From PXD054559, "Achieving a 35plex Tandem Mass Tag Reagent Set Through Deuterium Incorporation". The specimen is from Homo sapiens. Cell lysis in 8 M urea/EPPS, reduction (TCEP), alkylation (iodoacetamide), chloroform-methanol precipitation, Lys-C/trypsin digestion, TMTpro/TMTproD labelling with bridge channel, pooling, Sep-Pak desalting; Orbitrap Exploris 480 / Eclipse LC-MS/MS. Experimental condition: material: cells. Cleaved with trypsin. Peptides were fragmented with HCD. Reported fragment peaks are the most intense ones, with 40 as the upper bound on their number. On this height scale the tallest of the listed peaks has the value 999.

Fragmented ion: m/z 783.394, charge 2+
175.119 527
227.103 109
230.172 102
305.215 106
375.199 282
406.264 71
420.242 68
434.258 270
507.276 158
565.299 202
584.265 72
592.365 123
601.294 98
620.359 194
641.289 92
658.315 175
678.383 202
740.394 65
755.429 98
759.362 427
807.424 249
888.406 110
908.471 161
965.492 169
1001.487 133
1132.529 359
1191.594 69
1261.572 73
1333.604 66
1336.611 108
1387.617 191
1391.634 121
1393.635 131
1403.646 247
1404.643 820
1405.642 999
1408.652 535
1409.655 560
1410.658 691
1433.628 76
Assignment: (+304.21)-EMLETGPEAER (confident, 99%)
Elemental formula: C59[13C]7H109N15[15N]2O24S; Theoretical neutral mass: 1564.7728 Da; Matched intensity: 41%; Cleavages seen: 8 of 10; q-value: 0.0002
Labelled peaks: 175.12 y1, 375.20 y3, 601.29 y5, 658.32 y6, 759.36 y7, 888.41 y8, 1001.49 y9, 1132.53 y10, 434.26 b1, 565.30 b2, 678.38 b3, 807.42 b4, 908.47 b5, 965.49 b6, 1191.59 b8, 584.27 y5-NH3, 641.29 y6-NH3, 406.26 a1, 305.22 intact tag